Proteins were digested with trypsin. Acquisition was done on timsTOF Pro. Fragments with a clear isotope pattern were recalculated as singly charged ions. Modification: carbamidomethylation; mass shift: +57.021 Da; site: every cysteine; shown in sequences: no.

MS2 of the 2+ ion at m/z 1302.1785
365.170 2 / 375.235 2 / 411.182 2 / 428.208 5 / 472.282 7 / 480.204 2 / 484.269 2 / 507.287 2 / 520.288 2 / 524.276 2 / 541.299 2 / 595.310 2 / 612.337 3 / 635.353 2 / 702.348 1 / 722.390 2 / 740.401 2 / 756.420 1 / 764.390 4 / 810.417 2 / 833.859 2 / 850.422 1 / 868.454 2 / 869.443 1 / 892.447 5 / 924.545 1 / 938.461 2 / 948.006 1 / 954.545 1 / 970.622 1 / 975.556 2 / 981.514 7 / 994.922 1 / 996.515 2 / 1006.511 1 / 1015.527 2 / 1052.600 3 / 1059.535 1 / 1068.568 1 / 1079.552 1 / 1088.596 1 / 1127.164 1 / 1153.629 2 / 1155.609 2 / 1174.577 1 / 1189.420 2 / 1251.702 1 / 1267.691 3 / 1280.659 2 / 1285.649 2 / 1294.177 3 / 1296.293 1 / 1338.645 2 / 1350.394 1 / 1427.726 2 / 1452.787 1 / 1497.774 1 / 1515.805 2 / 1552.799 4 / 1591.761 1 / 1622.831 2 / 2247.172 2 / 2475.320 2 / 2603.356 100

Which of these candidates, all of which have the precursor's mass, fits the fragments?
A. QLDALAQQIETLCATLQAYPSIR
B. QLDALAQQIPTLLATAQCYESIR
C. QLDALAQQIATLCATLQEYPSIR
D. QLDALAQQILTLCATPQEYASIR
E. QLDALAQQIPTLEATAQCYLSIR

C, namely QLDALAQQIATLCATLQEYPSIR. Matched b and y ions by option: 13 for A, 11 for B, 17 for C, 11 for D and 11 for E.

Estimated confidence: 0.99
Matched peaks: 375.235 [y3]; 411.182 [b4-NH3]; 428.208 [b4]; 472.282 [y4]; 524.276 [b5-NH3]; 541.299 [b5]; 595.310 [b6-NH3]; 612.337 [b6]; 635.353 [y5]; 722.390 [b7-H2O]; 740.401 [b7]; 764.390 [y6]; 868.454 [b8]; 892.447 [y7]; 996.515 [y17 2+]; 1079.552 [y19-H2O 2+]; 1088.596 [y19 2+]; 1153.629 [b11]; 1497.774 [b14]; 1622.831 [y14]; 2247.172 [y20]; 2475.320 [y22]; 2603.356 [prec]